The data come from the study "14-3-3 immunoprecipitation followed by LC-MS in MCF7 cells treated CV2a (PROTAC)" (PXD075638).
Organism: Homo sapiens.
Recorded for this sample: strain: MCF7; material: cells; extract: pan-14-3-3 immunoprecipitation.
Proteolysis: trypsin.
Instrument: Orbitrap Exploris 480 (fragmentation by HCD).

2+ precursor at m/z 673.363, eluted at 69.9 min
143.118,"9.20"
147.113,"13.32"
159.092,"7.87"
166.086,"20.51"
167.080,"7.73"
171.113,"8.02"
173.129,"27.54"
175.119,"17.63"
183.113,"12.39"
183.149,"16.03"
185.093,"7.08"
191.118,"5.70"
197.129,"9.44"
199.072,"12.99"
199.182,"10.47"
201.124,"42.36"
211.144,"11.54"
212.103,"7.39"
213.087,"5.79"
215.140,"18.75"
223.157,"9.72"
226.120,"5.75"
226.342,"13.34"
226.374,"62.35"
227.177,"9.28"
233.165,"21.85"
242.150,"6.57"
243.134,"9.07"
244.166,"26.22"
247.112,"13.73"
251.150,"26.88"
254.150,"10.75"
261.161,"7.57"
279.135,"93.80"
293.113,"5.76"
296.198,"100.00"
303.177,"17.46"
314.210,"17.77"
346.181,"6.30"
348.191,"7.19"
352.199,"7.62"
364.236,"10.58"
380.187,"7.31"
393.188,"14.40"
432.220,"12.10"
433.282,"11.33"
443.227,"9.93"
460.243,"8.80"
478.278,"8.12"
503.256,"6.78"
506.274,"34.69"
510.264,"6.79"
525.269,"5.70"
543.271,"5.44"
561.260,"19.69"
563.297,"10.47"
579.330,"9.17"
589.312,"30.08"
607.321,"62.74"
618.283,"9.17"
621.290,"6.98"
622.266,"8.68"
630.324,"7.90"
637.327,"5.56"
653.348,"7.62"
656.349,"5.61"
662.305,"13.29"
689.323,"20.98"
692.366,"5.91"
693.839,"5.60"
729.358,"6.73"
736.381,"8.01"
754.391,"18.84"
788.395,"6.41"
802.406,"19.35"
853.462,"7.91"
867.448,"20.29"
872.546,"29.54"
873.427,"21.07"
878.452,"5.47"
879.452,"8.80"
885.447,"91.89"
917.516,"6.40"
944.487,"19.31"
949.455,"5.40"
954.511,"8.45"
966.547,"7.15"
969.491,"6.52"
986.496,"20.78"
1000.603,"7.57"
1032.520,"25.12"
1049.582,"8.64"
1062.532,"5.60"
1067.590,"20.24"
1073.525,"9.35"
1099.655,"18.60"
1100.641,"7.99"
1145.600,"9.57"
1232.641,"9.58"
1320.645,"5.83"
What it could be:
  LSLFPGTHLTPY (secure, 99%)
Mods: none | Elemental formula: C65H96N14O17 | Calculated monoisotopic mass: 1344.7078 Da | Cleavages seen: 9 of 11 | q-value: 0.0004 | Protein match: Histone deacetylase 4 (HDAC4, P56524) | Residues: 385-396 | Species: Homo sapiens | Measured neutral mass: 1344.711 Da | Order not fixed by the main ion series: G6-T7, P11-Y12
Labelled peaks:
ion	m/z
a2	173.129
b2-H2O	183.113
b2	201.124
y2	279.135
b3-H2O	296.198
b3	314.210
internal-SLF	348.191
internal-THL	352.199
y3	380.187
internal-PGTH	393.188
y8++	443.227
internal-PGTHL	506.274
internal-PGTHLT	607.321
y5	630.324
y7	788.395
b8	853.462
y8-H2O	867.448
y8	885.447
b9	966.547
y9	1032.520
b10-H2O	1049.582
b10	1067.590
y10	1145.600
y11	1232.641